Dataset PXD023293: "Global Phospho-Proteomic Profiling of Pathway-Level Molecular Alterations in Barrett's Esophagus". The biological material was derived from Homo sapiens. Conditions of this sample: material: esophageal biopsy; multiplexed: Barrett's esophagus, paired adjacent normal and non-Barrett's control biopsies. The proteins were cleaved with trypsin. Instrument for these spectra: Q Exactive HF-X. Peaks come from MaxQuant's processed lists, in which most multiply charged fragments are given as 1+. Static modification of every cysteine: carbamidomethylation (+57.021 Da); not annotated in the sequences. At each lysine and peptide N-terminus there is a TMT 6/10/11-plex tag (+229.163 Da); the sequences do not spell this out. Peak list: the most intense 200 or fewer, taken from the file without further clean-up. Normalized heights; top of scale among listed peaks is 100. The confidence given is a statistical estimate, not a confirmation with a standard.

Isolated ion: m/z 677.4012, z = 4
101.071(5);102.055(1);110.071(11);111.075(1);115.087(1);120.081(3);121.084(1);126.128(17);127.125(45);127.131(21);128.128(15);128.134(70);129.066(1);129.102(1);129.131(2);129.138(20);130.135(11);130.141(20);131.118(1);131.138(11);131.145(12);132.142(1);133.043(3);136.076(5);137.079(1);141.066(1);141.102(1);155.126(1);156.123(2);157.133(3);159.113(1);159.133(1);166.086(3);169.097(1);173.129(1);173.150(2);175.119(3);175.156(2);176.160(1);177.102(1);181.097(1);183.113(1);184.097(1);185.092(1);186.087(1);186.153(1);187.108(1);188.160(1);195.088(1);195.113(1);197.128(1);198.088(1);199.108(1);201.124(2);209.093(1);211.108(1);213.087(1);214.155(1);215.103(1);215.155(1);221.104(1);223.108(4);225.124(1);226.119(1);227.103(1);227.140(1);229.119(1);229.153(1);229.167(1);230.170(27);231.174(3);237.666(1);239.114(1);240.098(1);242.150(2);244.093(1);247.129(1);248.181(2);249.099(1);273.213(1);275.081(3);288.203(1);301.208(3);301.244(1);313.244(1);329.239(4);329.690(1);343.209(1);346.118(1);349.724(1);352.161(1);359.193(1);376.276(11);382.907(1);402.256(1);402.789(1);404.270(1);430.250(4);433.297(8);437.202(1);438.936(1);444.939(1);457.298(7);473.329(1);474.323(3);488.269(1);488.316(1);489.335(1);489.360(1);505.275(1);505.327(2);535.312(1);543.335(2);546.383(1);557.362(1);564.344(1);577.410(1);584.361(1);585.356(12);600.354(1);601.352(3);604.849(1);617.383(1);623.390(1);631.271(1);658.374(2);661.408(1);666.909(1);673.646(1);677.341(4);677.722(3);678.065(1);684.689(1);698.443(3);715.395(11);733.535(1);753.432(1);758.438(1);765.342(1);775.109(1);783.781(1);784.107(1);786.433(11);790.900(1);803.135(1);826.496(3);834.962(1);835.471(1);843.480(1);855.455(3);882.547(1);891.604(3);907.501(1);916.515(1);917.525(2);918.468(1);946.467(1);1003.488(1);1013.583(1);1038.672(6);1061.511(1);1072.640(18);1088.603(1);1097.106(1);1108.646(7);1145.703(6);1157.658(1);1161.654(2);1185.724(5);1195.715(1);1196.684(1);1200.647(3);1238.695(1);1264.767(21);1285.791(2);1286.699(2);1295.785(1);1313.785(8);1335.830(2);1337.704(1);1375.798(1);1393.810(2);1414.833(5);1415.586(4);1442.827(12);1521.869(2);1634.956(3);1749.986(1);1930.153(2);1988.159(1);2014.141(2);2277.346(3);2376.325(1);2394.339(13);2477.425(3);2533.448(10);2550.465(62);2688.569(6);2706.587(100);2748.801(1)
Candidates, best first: {"AELGKDLQEPEFSAKK": "99%"}
Modified residues: only the fixed ones
Monoisotopic mass: 2705.5775 Da
Backbone bonds with an ion: 15 of 15
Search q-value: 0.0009
From protein: Histamine N-methyltransferase (HNMT, P50135)
Residues: 260-275
Protein's organism: Homo sapiens
Measured neutral mass: 2705.576 Da
Residues the ladder does not order: none
Interpreted peaks: precursor 2706.59, reporter ion 128.13, reporter ion 127.13, whole tag 230.17, reporter ion 127.13, y7 1264.77, reporter ion 130.14, reporter ion 129.14, b6 1072.64, reporter ion 126.13, reporter ion 128.13, b9 1442.83, reporter ion 131.15, reporter ion 130.14, reporter ion 131.14, y1 376.28, b8 1313.79, y5 1038.67, b7 1185.72, imm Q 101.07, a9 1414.83, b2 430.25, y10 1634.96, y4 891.60, b1 301.21, imm F 120.08, y14 2277.35, whole tag iso1 231.17, a8 1285.79, y8 1393.81, b3 543.34, reporter ion 129.13, y9 1521.87, a2 402.26, b8-H2O 1295.79, y11 1749.99, y8-H2O 1375.80, y3 2+ 402.79, b11 2+ iso1 835.47, b11 2+ 834.96, a1 273.21, imm E 102.06, y2 733.54, imm F iso1 121.08, y6 2+ 584.36, b4 600.35, reporter ion iso1 132.14, b15-NH3 2+ 1157.66